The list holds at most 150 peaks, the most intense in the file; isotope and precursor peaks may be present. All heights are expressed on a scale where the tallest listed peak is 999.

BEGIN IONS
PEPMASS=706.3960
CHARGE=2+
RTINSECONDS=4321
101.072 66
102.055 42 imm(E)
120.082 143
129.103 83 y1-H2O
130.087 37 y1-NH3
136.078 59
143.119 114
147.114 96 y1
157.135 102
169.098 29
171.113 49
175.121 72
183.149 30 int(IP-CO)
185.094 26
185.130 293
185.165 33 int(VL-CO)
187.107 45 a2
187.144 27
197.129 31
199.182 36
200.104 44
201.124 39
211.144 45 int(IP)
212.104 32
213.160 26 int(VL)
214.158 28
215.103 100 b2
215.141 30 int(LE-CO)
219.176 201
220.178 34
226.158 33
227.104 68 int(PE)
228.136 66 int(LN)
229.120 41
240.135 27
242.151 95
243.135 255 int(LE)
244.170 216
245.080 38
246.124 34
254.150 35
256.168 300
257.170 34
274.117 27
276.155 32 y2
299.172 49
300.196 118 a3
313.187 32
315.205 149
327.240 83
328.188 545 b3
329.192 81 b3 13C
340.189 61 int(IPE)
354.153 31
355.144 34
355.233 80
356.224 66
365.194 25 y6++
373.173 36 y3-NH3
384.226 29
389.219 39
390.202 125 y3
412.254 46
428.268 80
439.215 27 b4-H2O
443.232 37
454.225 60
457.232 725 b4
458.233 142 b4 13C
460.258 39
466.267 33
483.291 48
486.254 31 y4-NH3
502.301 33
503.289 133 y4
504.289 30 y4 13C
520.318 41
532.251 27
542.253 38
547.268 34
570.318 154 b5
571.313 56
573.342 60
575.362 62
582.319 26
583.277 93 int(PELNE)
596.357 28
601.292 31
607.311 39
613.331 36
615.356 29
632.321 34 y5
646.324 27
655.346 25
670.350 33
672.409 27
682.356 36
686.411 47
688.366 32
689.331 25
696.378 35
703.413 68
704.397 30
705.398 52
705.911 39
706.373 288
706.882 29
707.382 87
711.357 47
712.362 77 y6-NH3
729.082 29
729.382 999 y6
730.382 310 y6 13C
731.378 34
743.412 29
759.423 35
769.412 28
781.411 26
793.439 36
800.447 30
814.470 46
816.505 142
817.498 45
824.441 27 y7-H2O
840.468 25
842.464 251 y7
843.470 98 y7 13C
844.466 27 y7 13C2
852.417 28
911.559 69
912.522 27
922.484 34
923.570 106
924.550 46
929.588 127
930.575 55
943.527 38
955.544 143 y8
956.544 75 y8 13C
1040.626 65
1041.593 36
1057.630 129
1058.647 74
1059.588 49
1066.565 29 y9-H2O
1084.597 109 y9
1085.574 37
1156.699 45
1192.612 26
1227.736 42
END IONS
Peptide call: [+27.9949]-SVLELIPELNEK, probable, 90%
Mods: formylation on the N-terminus
Formula: C63H106N14O22
Calculated monoisotopic mass: 1410.7606 Da
Precursor mass error: +11.9 ppm
Matched intensity: 47%
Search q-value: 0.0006
From protein: Leucine-rich PPR motif-containing protein, mitochondrial (LRPPRC, P42704)
Position in protein: 1306-1317
Species: Homo sapiens
Order not fixed by the main ion series: S1-V2

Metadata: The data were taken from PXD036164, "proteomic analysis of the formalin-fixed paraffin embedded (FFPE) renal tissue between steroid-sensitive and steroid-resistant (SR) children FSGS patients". Sampled organism(s): Homo sapiens. Conditions of this sample: material: kidney biopsy, formalin-fixed paraffin-embedded; clinical group: focal segmental glomerulosclerosis (children). The proteins had been digested by trypsin. Note that the data were acquired on Q Exactive HF with HCD fragmentation.